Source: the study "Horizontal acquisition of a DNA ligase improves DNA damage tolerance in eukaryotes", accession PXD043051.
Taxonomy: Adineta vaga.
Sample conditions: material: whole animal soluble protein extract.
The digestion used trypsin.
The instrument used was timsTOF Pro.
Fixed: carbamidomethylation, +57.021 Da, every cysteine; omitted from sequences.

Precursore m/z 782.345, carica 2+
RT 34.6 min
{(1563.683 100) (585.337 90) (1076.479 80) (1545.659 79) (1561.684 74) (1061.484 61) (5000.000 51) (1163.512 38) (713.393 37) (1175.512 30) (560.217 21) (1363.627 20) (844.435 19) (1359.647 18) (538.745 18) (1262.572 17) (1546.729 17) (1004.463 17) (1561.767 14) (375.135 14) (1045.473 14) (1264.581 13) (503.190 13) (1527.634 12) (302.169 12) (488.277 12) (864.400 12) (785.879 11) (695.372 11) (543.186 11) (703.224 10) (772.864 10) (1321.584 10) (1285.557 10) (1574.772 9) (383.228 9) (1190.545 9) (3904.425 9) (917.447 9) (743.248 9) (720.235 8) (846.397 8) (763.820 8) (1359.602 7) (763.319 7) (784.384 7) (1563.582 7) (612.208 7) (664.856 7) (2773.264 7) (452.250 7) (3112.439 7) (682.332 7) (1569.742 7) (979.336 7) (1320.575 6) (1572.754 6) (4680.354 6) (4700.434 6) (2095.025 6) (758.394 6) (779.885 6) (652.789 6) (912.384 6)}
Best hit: QDMQGCMQPAEIR
P(correct): 99%
Modified residues: only the fixed ones; Formula: C61H102N20O22S3; Calculated mass: 1562.6640 Da; Intensity explained: 29%; Residues the ladder does not order: Q1-D2, A10-R13
Labelled peaks:
488.277	y4
585.337	y5
713.393	y6
844.435	y7
1004.463	y8
1061.484	y9
1320.575	y11
375.135	b3
503.190	b4
560.217	b5
720.235	b6
979.336	b8
695.372	y6-H2O
543.186	b5-NH3
703.224	b6-NH3
1321.584	y11 13C